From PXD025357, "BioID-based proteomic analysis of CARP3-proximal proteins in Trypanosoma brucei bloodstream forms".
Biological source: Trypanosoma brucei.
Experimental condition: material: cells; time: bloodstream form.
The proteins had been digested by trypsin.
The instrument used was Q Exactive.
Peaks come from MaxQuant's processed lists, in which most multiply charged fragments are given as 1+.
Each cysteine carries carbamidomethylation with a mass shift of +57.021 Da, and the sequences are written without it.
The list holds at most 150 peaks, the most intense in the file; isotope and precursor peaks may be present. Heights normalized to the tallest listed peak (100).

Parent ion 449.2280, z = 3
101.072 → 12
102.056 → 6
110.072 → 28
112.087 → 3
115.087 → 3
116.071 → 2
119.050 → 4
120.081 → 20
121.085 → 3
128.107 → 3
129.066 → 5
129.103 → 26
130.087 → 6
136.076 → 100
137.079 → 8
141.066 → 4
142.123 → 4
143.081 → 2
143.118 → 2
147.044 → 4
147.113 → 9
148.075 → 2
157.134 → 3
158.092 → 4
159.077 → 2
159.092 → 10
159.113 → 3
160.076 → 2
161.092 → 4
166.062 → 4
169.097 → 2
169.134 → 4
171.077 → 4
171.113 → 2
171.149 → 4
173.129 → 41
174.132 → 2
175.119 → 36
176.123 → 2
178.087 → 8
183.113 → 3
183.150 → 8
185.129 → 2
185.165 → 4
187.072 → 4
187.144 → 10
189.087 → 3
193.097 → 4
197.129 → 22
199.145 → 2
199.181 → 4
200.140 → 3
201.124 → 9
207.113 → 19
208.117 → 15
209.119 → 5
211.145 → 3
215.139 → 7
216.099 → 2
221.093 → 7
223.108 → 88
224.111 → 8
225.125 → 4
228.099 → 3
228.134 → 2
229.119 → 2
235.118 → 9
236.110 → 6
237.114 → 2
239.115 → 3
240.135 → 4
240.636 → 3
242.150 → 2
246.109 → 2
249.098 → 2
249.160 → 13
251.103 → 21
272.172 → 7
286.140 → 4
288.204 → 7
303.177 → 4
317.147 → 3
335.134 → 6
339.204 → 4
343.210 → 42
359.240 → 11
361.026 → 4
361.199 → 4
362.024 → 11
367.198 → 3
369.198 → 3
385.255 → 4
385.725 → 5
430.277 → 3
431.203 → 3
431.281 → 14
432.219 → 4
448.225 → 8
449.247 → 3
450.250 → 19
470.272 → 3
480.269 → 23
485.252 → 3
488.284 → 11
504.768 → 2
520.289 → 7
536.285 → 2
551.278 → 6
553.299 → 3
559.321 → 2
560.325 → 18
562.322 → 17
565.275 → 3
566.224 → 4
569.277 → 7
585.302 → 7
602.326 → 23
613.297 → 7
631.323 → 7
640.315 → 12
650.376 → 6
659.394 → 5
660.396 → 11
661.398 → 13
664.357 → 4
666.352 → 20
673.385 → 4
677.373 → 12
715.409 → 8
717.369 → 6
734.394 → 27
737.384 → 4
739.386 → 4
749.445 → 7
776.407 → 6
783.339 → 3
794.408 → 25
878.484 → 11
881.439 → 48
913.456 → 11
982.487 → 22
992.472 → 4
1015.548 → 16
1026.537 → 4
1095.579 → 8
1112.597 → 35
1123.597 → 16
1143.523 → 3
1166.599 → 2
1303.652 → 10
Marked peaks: Imm-H = 110.072, Imm-R-NH3 = 112.087, Imm-Y = 136.076, Imm-Y iso1 = 137.079, y1-NH3 = 158.092, Imm-W = 159.092, y1 = 175.119, y1 iso1 = 176.123, internal SGA = 216.099, a2 = 223.108, a2 iso1 = 224.111, internal TSG-H2O = 228.099, internal TSG = 246.109, b2 = 251.103, internal TSGA = 317.147, y3 = 343.210, y6^2 = 369.198, y8-H2O^2 = 432.219, y4 = 480.269, y5 = 666.352, y6 = 737.384, y7 = 794.408, y8 = 881.439, y9 = 982.487, y10 = 1095.579
Call: SYLTSGAWHPAR (99%)
Calculated mass: 1344.6575 Da | Bond coverage: 9 of 11 | Source protein: Dynein, putative (Tb11.01.5910, Q382A7) | Order not fixed by the main ion series: S1-Y2, P10-A11